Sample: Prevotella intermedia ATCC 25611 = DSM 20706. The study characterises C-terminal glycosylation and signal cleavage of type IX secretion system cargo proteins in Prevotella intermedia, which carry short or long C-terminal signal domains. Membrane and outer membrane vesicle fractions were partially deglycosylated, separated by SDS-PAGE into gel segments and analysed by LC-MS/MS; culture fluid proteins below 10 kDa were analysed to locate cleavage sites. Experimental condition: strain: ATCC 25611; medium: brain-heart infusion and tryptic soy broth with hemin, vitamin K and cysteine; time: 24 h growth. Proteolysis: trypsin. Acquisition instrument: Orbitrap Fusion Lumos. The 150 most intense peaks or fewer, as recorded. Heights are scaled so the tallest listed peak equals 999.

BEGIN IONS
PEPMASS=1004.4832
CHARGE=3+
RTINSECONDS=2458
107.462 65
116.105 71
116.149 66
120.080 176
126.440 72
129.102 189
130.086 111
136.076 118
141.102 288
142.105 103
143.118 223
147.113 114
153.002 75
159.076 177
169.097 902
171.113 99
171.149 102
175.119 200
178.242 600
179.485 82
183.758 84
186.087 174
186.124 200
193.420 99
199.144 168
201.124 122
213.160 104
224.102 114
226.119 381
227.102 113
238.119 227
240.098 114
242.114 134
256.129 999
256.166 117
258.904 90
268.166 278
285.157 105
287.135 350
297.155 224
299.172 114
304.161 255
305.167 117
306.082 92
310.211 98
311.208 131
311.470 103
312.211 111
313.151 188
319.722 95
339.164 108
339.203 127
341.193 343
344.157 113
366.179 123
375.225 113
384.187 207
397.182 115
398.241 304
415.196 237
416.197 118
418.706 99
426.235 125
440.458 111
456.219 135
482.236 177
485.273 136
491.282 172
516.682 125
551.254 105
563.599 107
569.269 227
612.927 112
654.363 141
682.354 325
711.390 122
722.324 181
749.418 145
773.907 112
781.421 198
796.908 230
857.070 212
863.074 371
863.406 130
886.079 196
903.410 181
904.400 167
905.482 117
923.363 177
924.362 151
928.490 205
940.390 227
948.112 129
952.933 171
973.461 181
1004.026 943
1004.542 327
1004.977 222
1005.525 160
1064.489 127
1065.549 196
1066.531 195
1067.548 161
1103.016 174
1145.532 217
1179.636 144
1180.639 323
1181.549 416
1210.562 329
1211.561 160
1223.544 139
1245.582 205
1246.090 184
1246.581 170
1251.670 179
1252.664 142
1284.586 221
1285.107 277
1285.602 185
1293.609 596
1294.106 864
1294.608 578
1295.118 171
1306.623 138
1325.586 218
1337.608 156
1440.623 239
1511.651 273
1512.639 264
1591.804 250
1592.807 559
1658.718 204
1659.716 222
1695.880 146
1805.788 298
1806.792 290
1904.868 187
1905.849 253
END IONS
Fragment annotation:
  147.113 y1
  341.193 y3
  456.219 y4
  722.324 y6
  940.390 y7
  1210.562 y10
  1325.586 y11
  1440.623 y12
  1511.651 y13
  1658.718 y14
  1805.788 y15
  1904.868 y16
  952.933 y16(2+)
  1145.532 y20(2+)
  1293.609 y24(2+)
  171.113 b2
  268.166 b3
  339.203 b4
  426.235 b5
  129.102 y1-H2O
  130.086 y1-NH3
  923.363 y7-NH3
  1064.489 y18-H2O(2+)
  143.118 a2
  311.208 a4
  398.241 a5
  224.102 SPG-H2O internal
  226.119 PGA internal
  238.119 PAS-H2O internal
  242.114 SPG internal
  256.129 PAS internal
  287.135 GAAS internal
  297.155 PGAA internal
  299.172 GQI internal
  313.151 ASPG internal
  344.157 ASGQ internal
  366.179 FFA internal
  384.187 PGAAS internal
  120.080 imm F
  924.362 y7-NH3 isotope
  1211.561 y10 isotope
  1294.106 y24(2+) isotope
  1294.608 y24(2+) 2nd isotope
  1295.118 y24(2+) 3rd isotope
  1659.716 y14 isotope
  1806.792 y15 isotope
Candidate: GLPASPGAASGQIVFFADDAAKW(diox)HEDGHK (90%)
Modifications: dioxidation on W23; Mass error: +2.3 ppm; Explained intensity: 40%; Bond coverage: 17 of 28; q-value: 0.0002; Measured neutral mass: 3010.428 Da; Stretches of unproven order: G1-L2, P6-A9, S10-I13, A20-K22, H24-E25, G27-H28